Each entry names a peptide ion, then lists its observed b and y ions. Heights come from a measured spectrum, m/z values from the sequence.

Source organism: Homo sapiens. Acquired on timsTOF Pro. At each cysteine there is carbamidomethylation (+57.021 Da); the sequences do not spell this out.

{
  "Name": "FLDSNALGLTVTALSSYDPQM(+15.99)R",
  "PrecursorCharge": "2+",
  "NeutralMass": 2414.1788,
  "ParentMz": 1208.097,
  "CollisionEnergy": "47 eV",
  "mzs": [376.187,547.266,577.262,648.299,662.293,761.383,818.404,825.356,912.388,931.488,999.420,1032.536,1112.504,1131.604,1183.541,1232.652,1284.589,1303.689,1416.773,1503.805],
  "intensities": [27,52,35,27,100,36,24,25,22,28,33,15,29,25,15,35,35,21,17,29],
  "ann": ["b3","y4","b5","b6","y5","b7","b8","y6","y7","b9","y8","b10","y9","b11","y10","b12","y11","b13","b14","b15"]
}

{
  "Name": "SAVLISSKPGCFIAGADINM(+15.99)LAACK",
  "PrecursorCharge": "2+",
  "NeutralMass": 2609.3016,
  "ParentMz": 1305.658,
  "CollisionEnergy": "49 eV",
  "mzs": [258.145,371.229,378.181,449.218,484.313,571.345,658.377,786.472,823.380,883.525,936.464,1051.491,1100.577,1179.550,1250.587],
  "intensities": [57,85,76,52,85,74,49,70,70,52,67,59,100,54,54],
  "ann": ["b3","b4","y3","y4","b5","b6","b7","b8","y7","b9","y8","y9","b11","y11","y12"]
}

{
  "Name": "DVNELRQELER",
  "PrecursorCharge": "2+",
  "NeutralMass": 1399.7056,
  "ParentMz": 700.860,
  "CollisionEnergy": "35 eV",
  "mzs": [304.162,417.246,458.188,546.288,674.347,727.373,943.532,984.474,1097.559,1226.601],
  "intensities": [100,72,69,57,29,99,37,51,18,51],
  "ann": ["y2","y3","b4","y4","y5","b6","y7","b8","b9","b10"]
}

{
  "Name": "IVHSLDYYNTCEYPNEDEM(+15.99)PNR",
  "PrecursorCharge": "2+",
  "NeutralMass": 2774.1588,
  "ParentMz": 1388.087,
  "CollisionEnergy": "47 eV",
  "mzs": [386.215,437.251,533.250,550.335,665.362,777.320,1117.458,1206.579,1409.564],
  "intensities": [56,45,52,24,100,22,10,56,10],
  "ann": ["y3","b4","y4","b5","b6","y6","y9","b10","y11"]
}

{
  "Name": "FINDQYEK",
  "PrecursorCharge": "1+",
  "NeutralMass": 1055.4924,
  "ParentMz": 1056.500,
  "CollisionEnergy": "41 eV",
  "mzs": [439.219,490.230,567.277,682.304,781.352,796.347,909.431,910.394],
  "intensities": [79,56,35,100,25,52,47,34],
  "ann": ["y3","b4","y4","y5","b6","y6","y7","b7"]
}